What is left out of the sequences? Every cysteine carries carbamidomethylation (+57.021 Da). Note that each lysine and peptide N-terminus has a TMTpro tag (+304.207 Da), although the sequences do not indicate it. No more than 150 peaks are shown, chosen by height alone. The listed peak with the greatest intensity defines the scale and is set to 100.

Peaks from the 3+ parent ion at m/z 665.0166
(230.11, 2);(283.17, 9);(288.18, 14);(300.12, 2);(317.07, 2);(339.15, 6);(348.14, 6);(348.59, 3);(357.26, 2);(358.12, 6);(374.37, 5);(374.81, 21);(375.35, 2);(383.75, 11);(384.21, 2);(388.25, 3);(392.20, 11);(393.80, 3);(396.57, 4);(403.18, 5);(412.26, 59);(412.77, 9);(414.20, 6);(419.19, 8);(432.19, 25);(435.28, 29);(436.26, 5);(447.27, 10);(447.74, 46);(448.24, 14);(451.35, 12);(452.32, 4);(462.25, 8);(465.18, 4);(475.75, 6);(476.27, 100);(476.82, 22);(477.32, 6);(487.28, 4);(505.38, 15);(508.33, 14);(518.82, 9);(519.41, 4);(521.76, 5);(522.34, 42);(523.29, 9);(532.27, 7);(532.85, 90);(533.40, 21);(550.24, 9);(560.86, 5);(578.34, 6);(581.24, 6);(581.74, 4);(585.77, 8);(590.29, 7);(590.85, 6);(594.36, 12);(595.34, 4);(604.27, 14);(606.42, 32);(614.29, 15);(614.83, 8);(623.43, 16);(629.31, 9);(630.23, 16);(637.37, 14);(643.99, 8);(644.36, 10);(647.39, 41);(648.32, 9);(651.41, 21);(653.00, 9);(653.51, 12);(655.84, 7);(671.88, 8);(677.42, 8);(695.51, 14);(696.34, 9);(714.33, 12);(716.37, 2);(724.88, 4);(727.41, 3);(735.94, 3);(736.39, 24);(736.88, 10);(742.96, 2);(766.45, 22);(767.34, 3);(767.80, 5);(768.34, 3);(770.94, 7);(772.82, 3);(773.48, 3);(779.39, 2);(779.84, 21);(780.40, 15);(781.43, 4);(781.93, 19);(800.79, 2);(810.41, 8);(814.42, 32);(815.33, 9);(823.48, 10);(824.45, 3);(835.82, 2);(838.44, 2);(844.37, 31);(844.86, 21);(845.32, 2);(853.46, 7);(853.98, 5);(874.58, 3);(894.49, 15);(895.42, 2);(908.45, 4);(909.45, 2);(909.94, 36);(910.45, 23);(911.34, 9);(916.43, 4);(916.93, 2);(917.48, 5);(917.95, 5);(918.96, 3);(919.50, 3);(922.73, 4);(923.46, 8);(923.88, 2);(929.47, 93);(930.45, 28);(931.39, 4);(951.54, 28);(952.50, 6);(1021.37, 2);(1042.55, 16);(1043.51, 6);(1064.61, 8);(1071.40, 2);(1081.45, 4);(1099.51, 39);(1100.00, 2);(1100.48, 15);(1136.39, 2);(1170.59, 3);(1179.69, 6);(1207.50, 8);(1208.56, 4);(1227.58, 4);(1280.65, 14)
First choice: AAFTAGAGIDYESFLR
Probability correct: 0.99
Modified residues: only the fixed ones | Monoisotopic mass: 1992.0277 Da | Matched intensity: 54% | Backbone bonds with an ion: 14 of 15 | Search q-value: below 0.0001 | Protein's organism: Streptomyces formicae | Precursor neutral mass: 1992.028 Da | Order not fixed by the main ion series: A1-A2
Fragment annotation: 288.18 (y2), 435.28 (y3), 522.34 (y4), 651.41 (y5), 814.42 (y6), 929.47 (y7), 1042.55 (y8), 521.76 (y8(2+)), 1099.51 (y9), 550.24 (y9(2+)), 1170.59 (y10), 585.77 (y10(2+)), 1227.58 (y11), 614.29 (y11(2+)), 447.27 (b2), 594.36 (b3), 695.51 (b4), 766.45 (b5), 823.48 (b6), 412.26 (b6(2+)), 894.49 (b7), 447.74 (b7(2+)), 951.54 (b8), 476.27 (b8(2+)), 1064.61 (b9), 532.85 (b9(2+)), 1179.69 (b10), 736.39 (b12(2+)), 779.84 (b13(2+)), 909.94 (b15(2+)), 1280.65 (y12-H2O), 677.42 (b4-H2O), 844.37 (b14-H2O(2+)), 436.26 (y3+i), 523.29 (y4+i), 595.34 (b3+i), 767.34 (b5+i), 815.33 (y6+i), 824.45 (b6+i), 895.42 (b7+i), 930.45 (y7+i), 952.50 (b8+i), 1043.51 (y8+i)

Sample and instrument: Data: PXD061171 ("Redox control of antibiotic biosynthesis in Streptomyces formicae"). Species of origin: Streptomyces formicae. Recorded for this sample: material: whole-cell biomass; medium: SFM agar; time: 5 days growth. Protease used: trypsin. Note that the data were acquired on Orbitrap Eclipse with CID fragmentation. Fragment tolerance: 0.5 m/z.